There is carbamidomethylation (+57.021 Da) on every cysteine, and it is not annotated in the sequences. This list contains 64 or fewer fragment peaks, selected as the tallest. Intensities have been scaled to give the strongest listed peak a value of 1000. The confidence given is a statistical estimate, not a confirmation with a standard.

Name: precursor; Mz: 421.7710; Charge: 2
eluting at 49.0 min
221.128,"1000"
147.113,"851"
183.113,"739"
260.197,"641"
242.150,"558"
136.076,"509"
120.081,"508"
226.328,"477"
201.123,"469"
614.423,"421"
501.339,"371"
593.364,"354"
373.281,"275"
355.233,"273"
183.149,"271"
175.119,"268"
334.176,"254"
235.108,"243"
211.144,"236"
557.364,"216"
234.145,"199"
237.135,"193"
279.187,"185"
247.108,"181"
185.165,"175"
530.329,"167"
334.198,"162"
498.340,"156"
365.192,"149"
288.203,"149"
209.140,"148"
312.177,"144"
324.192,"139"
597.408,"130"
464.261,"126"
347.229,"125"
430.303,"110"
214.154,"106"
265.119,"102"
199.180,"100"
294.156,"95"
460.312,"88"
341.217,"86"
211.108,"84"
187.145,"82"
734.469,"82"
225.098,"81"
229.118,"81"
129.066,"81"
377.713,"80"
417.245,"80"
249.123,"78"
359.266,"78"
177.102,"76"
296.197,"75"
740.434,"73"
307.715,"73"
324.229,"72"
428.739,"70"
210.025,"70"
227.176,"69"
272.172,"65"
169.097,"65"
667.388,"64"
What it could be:
1) EVIQLIK (confidence 0.70)
2) EVLQLLK (confidence 0.10)
3) EVIQILK (confidence 0.10)
4) EVLQILK (confidence 0.10)
Mass alone cannot separate the I and L versions.
Measured neutral mass: 841.527 Da
Annotation, taking the likeliest candidate: 147.11 [y1]; 260.20 [y2]; 373.28 [y3]; 501.34 [y4]; 614.42 [y5]; 307.72 [y5++]; 229.12 [b2]; 211.11 [b2-H2O]; 324.19 [b3-H2O]; 201.12 [a2]; 341.22 [internal-VIQ]; 355.23 [internal-IQL]
Probably mixed in: AGVHVKLPLLSK (3+), giving 129.07 [b2]; 234.15 [y2]; 347.23 [y3]; 365.19 [b4]; 460.31 [y4]; 464.26 [b5]; 557.36 [y5]

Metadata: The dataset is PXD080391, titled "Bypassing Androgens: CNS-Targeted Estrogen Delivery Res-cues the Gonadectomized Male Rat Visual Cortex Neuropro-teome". The sample analysed here came from Rattus norvegicus. Experimental condition: strain: Brown Norway; material: visual cortex; treatment: orchiectomy. enzyme=trypsin. Which instrument? Orbitrap Exploris 480.